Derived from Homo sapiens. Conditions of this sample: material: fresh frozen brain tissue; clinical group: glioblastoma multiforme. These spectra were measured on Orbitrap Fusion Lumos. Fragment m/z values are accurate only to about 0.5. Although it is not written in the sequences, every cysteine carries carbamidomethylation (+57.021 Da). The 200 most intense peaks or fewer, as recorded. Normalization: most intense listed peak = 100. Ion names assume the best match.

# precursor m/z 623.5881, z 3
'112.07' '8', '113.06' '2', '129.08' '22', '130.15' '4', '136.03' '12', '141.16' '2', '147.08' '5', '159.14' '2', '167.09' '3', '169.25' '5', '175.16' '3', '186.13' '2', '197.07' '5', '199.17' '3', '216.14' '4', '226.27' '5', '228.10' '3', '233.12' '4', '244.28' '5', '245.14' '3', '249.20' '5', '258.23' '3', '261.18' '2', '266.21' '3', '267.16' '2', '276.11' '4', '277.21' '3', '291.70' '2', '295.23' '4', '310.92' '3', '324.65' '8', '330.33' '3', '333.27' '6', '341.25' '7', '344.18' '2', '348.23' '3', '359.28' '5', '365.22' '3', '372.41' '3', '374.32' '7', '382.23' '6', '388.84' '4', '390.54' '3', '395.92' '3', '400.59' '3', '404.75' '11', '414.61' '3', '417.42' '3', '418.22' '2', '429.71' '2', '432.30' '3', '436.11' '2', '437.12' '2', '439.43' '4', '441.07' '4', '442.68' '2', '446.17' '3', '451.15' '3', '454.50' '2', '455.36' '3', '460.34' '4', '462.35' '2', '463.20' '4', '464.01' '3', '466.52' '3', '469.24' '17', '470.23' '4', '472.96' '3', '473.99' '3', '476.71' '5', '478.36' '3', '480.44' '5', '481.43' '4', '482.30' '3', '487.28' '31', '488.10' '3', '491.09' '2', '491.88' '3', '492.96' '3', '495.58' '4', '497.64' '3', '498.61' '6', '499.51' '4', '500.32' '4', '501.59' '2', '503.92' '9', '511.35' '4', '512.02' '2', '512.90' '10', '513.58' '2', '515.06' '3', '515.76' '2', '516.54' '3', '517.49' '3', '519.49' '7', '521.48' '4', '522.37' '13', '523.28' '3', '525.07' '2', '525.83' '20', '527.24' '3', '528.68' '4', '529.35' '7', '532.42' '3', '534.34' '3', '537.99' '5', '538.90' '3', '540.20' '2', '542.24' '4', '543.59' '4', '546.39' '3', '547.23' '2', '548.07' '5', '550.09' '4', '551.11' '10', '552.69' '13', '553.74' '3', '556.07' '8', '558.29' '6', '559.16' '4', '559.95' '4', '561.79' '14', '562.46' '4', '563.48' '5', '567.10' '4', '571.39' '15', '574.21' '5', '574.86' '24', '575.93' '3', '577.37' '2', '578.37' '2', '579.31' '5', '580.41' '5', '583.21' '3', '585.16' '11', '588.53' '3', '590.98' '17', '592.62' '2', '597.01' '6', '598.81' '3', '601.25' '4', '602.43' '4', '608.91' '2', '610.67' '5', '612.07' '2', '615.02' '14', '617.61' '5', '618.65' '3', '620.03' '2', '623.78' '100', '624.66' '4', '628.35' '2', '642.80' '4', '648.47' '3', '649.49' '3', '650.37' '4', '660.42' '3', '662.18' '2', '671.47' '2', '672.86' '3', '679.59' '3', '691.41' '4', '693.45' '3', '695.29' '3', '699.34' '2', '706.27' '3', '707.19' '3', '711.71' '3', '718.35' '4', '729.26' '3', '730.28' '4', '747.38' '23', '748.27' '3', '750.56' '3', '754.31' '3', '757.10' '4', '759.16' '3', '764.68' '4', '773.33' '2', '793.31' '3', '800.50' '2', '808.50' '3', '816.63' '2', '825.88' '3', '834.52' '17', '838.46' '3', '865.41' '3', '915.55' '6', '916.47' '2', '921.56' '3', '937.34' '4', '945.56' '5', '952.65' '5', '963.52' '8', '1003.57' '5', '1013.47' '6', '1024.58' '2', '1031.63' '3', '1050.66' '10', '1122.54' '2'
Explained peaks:
| m/z | ion |
|---|---|
| 487.28 | y4 |
| 747.38 | y6 |
| 129.08 | y1-H2O |
| 469.24 | b8-H3PO4^2 |
| 834.52 | y7 |
| 590.98 | precursor-H3PO4^3 |
| 561.79 | b9^2 |
| 136.03 | immonium Y |
| 404.75 | b7-H3PO4^2 |
| 512.90 | b9-H3PO4^2 |
| 963.52 | y8 |
| 147.08 | y1 |
| 650.37 | y5 |
| 276.11 | y2 |
| 266.21 | b2 |
| 488.10 | y4 M+1 |
| 1122.54 | b9 |
| 1024.58 | b9-H3PO4 |
ID: HKSES(ph)PCESPYPNEK, likely, 75%; alternatively HKS(ph)ESPCESPYPNEK, long shot, 25%
The doubt is over which residue is modified.
Protein: THO complex subunit 2 (THOC2, Q8NI27); Location: 1512-1526; Organism: Homo sapiens; Measured neutral mass: 1867.742 Da